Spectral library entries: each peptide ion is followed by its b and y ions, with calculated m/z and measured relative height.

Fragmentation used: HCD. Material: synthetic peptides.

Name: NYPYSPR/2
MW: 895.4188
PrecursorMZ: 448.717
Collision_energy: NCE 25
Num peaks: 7
272.172 10 y2
278.114 110 b2
310.164 470 y5^2
359.204 40 y3
391.695 40 y6^2
522.267 80 y4
619.320 999 y5

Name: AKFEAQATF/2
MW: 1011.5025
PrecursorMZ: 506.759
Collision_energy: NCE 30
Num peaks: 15
166.086 999 y1
200.139 270 b2
267.134 569 y2
338.171 150 y3
347.208 70 b3
373.695 80 b7^2
424.219 60 b8^2
466.230 30 y4
476.250 90 b4
537.267 20 y5
547.287 140 b5
675.346 260 b6
746.383 340 b7
847.431 160 b8
941.473 20 y8

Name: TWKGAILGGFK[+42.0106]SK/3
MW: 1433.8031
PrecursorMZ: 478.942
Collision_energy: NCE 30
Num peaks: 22
147.113 20 y1
234.145 80 y2
276.163 60 y4^2
288.134 60 b2
304.674 40 y5^2
329.190 20 b6^2
333.184 40 y6^2
389.727 60 y7^2
404.250 180 y3
416.229 10 b3
473.251 20 b4
510.298 10 y10^2
516.287 10 b10^2
544.288 160 b5
551.319 100 y4
574.345 50 y11^2
608.340 200 y5
657.372 450 b6
665.362 999 y6
667.385 20 y12^2
770.456 40 b7
778.446 130 y7